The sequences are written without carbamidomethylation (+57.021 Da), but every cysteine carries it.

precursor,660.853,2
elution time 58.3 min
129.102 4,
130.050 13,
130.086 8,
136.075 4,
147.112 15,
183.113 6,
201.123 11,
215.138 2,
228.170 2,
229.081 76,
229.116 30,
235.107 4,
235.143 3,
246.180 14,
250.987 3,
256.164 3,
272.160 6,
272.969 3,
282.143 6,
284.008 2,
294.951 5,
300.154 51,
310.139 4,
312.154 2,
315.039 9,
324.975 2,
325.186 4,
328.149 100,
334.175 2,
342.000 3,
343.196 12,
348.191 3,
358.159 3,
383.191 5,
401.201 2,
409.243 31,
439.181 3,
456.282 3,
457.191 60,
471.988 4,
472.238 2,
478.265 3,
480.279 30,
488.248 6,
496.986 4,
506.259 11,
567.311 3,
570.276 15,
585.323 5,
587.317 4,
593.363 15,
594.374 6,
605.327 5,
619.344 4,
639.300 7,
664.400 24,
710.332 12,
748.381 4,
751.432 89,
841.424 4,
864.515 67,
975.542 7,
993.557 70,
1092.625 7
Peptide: [Acetyl]-GEVEISALAYVK 99%
Mods: acetylation on the N-terminus
Bonds covered: 10 of 11
Protein's organism: Homo sapiens
Annotated peaks: 129.102 (y1-H2O), 130.086 (y1-NH3), 136.075 (imm Y), 147.112 (y1), 183.113 (IS-H2O internal), 201.123 (IS internal), 228.170 (y2-H2O), 229.081 (b2), 229.116 (EV internal), 235.107 (AY internal), 246.180 (y2), 256.164 (ALA internal), 272.160 (ISA internal), 300.154 (a3), 310.139 (b3-H2O), 328.149 (b3), 334.175 (AYV internal), 343.196 (SALA internal), 348.191 (LAY internal), 358.159 (EVE internal), 401.201 (EISA internal), 409.243 (y3), 439.181 (b4-H2O), 457.191 (b4), 480.279 (y4), 570.276 (b5), 593.363 (y5), 639.300 (b6-H2O), 664.400 (y6), 710.332 (b7-H2O), 751.432 (y7), 841.424 (b8), 864.515 (y8), 975.542 (y9-H2O), 993.557 (y9), 1092.625 (y10)

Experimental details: The sample was taken from Homo sapiens. The protease used was trypsin. The data were collected using HCD fragmentation.